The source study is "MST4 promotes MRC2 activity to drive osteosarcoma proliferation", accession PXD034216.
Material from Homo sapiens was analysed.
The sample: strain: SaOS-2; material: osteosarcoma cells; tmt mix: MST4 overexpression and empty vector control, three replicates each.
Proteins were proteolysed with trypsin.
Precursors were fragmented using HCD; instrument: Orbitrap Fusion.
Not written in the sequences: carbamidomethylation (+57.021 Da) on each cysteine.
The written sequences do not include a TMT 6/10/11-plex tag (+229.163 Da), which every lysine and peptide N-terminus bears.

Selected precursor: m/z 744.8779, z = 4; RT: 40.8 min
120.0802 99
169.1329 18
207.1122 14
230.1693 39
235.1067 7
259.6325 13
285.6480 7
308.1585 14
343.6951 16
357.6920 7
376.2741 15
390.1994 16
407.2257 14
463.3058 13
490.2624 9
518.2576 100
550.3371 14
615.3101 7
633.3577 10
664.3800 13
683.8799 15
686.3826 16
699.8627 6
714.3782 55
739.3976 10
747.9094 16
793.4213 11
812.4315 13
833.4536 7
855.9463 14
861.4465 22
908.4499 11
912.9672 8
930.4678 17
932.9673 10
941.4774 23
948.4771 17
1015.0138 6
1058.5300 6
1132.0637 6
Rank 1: CQPVFSFGNSEQTKDENSSK
Chance of being right: 99%
Close rivals: none
Molecular formula: C119[13C]12H205N30[15N]3O43S; Error: -2.6 ppm; Backbone bonds with an ion: 19 of 19; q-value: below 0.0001; Protein's organism: Homo sapiens; Observed mass: 2975.482 Da; Order not shown by the fragments: none
Annotation:
ion	m/z
b2	518.26
imm. F	120.08
b4	714.38
tag ion	230.17
y13^2	941.48
b5	861.45
b6	948.48
b6-18	930.47
b1	390.20
a4	686.38
y9^2	747.91
y1	376.27
y8^2	683.88
y3	550.34
internal FS-28	207.11
y11^2	855.95
y2	463.31
y4	664.38
y10^2	812.43
y5	793.42
y6	908.45
y7^2	633.36
y13-17^2	932.97
y9-17^2	739.40
a2	490.26
y12^2	912.97
a5	833.45
b3	615.31
internal FS	235.11
y15^2	1058.53
y14^2	1015.01
y16^2	1132.06